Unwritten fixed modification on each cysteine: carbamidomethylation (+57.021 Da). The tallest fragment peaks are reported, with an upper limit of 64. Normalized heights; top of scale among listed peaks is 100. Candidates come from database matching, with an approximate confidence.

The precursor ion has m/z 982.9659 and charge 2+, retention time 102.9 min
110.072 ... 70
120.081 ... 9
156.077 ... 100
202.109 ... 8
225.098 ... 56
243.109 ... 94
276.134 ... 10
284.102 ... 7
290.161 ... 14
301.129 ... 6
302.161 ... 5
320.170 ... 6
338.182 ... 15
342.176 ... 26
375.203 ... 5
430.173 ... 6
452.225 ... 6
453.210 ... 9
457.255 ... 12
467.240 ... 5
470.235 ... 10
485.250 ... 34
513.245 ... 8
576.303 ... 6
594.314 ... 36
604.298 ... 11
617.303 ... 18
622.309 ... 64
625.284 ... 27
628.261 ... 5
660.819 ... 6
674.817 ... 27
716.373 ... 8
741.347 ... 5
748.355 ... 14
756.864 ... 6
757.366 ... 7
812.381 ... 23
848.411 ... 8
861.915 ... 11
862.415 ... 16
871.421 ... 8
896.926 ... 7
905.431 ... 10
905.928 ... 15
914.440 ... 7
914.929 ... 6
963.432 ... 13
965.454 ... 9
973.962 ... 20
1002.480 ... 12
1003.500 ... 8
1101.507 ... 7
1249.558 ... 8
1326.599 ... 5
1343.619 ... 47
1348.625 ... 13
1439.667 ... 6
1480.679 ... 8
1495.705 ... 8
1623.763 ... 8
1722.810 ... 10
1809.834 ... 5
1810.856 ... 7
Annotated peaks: 156.08 [y(1)], 243.11 [y(2)], 110.07 [imm. H], 622.31 [b(5)], 225.10 [b(2)], 1343.62 [y(12)], 594.31 [a(5)], 485.25 [b(4)], 674.82 [b(12)(2+)], 625.28 [b(11)(2+)], 342.18 [y(3)], 812.38 [b(14)(2+)], 973.96 [parent-18(2+)], 617.30 [y(5)], 862.42 [b(15)(2+) M+1], 338.18 [b(3)], 905.93 [y(16)-17(2+)], 748.36 [b(13)(2+)], 1348.63 [b(12)], 963.43 [b(8)], 457.26 [a(4)], 604.30 [b(5)-18], 861.92 [b(15)(2+)], 1722.81 [b(15)], 905.43 [b(16)(2+)], 470.24 [y(4)], 276.13 [int FQ], 453.21 [y(4)-17], 120.08 [imm. F], 1623.76 [b(14)], 1249.56 [b(11)], 1480.68 [y(13)], 848.41 [b(7)], 716.37 [y(6)], 1495.71 [b(13)], 914.44 [y(16)(2+)], 896.93 [b(16)-17(2+)], 452.23 [y(4)-18], 320.17 [b(3)-18], 467.24 [b(4)-18], 628.26 [int PEDTGQ], 1326.60 [y(12)-17], 375.20 [int QVF]
Best match: HSLFHPEDTGQVFQVSH (prob. 0.99)
PTMs: none
Intensity explained: 86%
Bond coverage: 13 of 16
Protein: Prostate-specific antigen (KLK3, P07288)
Position in protein: 78-94
Species: Homo sapiens
Residues the ladder does not order: P6-E7, T9-Q11

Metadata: organism=Homo sapiens. Sample details: material: prostate tissue, FFPE radical prostatectomy; method: Super-SILAC spike-in standard, Q Exactive; extract: whole cell protein extract, FASP digest, SAX fractionation. Peptides were fragmented with HCD.